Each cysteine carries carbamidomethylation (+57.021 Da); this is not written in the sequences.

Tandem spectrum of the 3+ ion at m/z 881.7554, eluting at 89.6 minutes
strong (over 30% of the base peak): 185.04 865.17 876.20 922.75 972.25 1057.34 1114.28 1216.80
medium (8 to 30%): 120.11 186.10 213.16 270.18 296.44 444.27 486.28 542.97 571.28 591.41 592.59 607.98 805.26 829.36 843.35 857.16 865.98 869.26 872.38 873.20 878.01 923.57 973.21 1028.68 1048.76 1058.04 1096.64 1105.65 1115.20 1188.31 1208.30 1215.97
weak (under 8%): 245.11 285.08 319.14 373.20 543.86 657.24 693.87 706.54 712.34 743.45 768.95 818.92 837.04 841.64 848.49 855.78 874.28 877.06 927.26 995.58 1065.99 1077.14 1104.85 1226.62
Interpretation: VLGFNGLVDGWVGDETYDDYRPR - near certain
PTMs: none
Molecular formula: C119H171N31O38
Cleavages seen: 12 of 22
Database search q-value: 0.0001
Measured neutral mass: 2642.244 Da
Peak labels:
120.11: Imm-F
185.04: a2
213.16: b2
270.18: b3
296.44: y4++
591.41: y4
607.98: y9++
693.87: y11++
743.45: y12++
865.17: y14++
922.75: y15++
972.25: y16++
1028.68: y17++
1057.34: y18++
1114.28: y19++
1215.97: y21++

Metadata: Taxon: Methylorubrum extorquens PA1. The peptides result from digestion with trypsin. The spectra come from Orbitrap Fusion, and fragmentation was by HCD. The fragment scans are low resolution (about ±0.5 m/z).